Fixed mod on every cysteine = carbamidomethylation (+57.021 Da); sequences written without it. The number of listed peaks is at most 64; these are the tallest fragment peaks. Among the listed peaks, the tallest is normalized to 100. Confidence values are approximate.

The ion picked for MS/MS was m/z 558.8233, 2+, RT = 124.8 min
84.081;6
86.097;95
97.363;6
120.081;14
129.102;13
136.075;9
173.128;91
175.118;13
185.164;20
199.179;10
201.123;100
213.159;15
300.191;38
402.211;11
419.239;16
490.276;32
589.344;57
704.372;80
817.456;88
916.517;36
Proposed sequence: SLVIGPLDFR (high)
Intensity explained: 79%
Cleavages seen: 4 of 9
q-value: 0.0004
Source protein: Intermembrane lipid transfer protein VPS13B (VPS13B, Q7Z7G8)
Order not fixed by the main ion series: S1-L2, G5-F9
Identified fragments:
84.081;6 (unknown)
86.097;95 (imm(L/I))
97.363;6 (unknown)
120.081;14 (imm(F))
129.102;13 (unknown)
136.075;9 (unknown)
173.128;91 (a2)
175.118;13 (y1)
185.164;20 (int(LV-CO))
199.179;10 (unknown)
201.123;100 (b2)
213.159;15 (int(LV))
300.191;38 (b3)
402.211;11 (unknown)
419.239;16 (unknown)
490.276;32 (unknown)
589.344;57 (unknown)
704.372;80 (y6)
817.456;88 (y7)
916.517;36 (y8)

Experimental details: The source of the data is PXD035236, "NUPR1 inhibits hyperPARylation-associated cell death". This one is from Homo sapiens. Recorded for this sample: strain: MiaPaCa-2; material: cell lysate immunoprecipitate; treatment: control (complete DMEM); time: 24 h; extract: anti-GFP immunoprecipitation (GFP-Trap). The protein sample was treated with trypsin for digestion. Instrument: Q Exactive Plus (fragmentation by HCD).